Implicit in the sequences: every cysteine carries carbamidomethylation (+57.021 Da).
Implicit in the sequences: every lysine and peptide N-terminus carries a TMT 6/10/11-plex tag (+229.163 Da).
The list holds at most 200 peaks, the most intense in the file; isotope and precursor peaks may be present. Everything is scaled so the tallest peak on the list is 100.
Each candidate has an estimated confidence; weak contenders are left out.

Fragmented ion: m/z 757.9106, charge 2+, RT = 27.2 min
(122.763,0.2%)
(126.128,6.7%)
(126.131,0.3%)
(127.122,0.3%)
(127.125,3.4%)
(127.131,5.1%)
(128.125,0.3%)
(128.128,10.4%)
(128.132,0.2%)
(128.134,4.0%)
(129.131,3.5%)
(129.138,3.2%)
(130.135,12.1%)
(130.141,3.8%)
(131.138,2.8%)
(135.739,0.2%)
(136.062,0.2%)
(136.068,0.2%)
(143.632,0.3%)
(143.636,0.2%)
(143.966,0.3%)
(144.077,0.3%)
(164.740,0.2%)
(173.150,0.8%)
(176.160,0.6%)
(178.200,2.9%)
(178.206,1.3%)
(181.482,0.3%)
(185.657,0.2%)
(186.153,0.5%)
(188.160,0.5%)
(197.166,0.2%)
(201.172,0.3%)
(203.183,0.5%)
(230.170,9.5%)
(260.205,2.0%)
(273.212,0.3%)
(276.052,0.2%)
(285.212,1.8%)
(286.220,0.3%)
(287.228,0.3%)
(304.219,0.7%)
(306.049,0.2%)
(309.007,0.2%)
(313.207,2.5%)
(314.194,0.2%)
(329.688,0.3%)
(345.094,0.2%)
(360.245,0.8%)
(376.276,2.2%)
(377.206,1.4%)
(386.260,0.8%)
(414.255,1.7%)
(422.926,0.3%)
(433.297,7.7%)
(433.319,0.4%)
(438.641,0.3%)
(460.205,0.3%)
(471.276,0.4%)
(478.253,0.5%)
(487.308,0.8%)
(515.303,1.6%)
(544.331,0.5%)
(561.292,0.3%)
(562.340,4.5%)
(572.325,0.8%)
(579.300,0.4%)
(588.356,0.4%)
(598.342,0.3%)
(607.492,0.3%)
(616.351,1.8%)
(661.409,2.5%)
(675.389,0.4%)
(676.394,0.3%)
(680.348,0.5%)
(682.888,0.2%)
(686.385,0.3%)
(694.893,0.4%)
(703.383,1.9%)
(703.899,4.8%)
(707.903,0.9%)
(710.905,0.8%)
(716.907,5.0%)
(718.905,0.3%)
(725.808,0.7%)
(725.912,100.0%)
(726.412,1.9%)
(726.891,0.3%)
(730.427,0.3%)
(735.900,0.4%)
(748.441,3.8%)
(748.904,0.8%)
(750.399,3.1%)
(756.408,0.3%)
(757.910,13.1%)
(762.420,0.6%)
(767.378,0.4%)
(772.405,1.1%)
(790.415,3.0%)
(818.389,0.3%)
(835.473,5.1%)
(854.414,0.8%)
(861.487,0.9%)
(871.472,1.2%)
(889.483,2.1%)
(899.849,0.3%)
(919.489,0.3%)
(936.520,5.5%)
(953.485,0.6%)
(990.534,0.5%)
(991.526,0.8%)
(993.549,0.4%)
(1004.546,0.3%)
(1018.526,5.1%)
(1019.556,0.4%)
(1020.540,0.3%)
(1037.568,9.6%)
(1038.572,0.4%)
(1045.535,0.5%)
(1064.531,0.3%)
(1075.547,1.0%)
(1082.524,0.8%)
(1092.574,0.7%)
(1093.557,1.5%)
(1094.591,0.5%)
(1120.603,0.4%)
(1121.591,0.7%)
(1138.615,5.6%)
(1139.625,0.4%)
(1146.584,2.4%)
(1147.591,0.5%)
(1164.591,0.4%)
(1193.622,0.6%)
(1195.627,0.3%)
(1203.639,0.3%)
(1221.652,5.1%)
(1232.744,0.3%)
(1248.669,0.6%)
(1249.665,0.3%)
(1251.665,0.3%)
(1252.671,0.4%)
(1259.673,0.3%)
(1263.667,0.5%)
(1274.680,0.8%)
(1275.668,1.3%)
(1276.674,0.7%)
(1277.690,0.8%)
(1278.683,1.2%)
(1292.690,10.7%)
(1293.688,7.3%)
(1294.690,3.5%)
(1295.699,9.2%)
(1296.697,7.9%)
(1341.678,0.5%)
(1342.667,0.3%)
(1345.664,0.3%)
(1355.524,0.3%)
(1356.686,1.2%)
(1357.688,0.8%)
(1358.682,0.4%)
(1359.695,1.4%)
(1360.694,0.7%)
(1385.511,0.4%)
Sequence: M[Oxidation]TTTSSVEGK (near certain)
Mods: oxidation on M1 | Formula: C57[13C]8H113N13[15N]2O23S | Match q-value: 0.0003 | Source protein: Dihydrofolate reductase (Dhfr, P00375) | Location: 38-47 | Taxon: Mus musculus
Peak assignments:
  725.912 prec-CH4SO++
  757.910 prec++
  130.135 reporter
  128.128 reporter
  1037.568 y8+
  230.170 whole tag
  433.297 y2+
  126.128 reporter
  1138.615 y9+
  936.520 y7+
  1018.526 b8-CH4SO+
  127.131 reporter
  835.473 y6+
  562.340 y3+
  128.134 reporter
  130.141 reporter
  748.441 y5+
  129.131 reporter
  127.125 reporter
  129.138 reporter
  790.415 b6-CH4SO+
  131.138 reporter
  661.409 y4+
  376.276 y1+
  889.483 b7-CH4SO+
  703.383 b5-CH4SO+
  726.412 prec-CH4SO++ M+1
  616.351 b4-CH4SO+
  414.255 b2-CH4SO+
  515.303 b3-CH4SO+
  377.206 b1+
  1075.547 b9-CH4SO+
  854.414 b6+
  748.904 prec-H2O++
  1082.524 b8+
  1121.591 y9-NH3+
  953.485 b7+
  680.348 b4+
  478.253 b2+
  544.331 y3-H2O+
  1120.603 y9-H2O+
  1038.572 y8+ M+1
  579.300 b3+
  767.378 b5+
  1139.625 y9+ M+1
  1019.556 y8-H2O+
  128.125 reporter
  919.489 y7-NH3+
  127.122 reporter
  561.292 b3-H2O+
  126.131 reporter
  1020.540 y8-NH3+
  730.427 y5-H2O+
  128.132 reporter

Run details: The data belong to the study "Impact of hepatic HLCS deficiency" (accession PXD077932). Organism of origin: Mus musculus. The protease here was trypsin. Spectra were recorded on Orbitrap Fusion Lumos using HCD fragmentation.